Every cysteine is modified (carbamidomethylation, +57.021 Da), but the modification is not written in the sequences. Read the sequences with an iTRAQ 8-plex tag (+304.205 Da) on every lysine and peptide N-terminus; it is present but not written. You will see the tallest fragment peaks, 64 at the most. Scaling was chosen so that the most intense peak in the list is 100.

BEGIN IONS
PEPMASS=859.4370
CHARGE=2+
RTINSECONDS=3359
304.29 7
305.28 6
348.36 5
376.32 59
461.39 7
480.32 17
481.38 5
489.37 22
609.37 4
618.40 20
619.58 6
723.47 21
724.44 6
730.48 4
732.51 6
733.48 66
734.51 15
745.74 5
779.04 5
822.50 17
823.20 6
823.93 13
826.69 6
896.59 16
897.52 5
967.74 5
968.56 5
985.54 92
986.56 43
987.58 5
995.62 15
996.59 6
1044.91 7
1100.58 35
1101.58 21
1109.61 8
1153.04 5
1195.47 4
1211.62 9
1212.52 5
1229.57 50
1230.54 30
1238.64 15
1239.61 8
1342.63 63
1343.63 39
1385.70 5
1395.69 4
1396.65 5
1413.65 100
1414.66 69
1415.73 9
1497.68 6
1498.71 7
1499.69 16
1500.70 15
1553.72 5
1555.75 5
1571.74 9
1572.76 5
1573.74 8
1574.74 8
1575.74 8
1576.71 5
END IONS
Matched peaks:
y8+ 985.54
b4+ 733.48
y11+ 1342.63
b1+ 376.32
y10+ 1229.57
y8+ isotope 986.56
y11+ isotope 1343.63
y9+ 1100.58
y10+ isotope 1230.54
b2+ 489.37
y9+ isotope 1101.58
y6+ 723.47
b3+ 618.40
y7+ 822.50
y4+ 480.32
b5+ 896.59
b8+ 1238.64
b6+ 995.62
b4+ isotope 734.51
y10-H2O+ 1211.62
b8+ isotope 1239.61
b7+ 1109.61
a2+ 461.39
b6+ isotope 996.59
y6+ isotope 724.44
b3+ isotope 619.58
b5+ isotope 897.52
b9+ 1385.70
y4+ isotope 481.38
a1+ 348.36
y5+ 609.37
Peptide call: AIEDYVNEFSAR - firm
Modifications: only the fixed ones | Elemental formula: C69[13C]7H116N19[15N]O25 | Calculated monoisotopic mass: 1716.8626 Da | Mass error: -1.8 ppm | Backbone bonds with an ion: 9 of 11 | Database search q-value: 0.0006 | Measured neutral mass: 1716.859 Da

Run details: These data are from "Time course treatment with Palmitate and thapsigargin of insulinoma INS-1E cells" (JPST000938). The sample analysed here came from Rattus rattus. Cleavage enzyme: trypsin. Fragmentation: CID; instrument: LTQ Orbitrap Velos. MS2 resolution: low (0.5 m/z tolerance).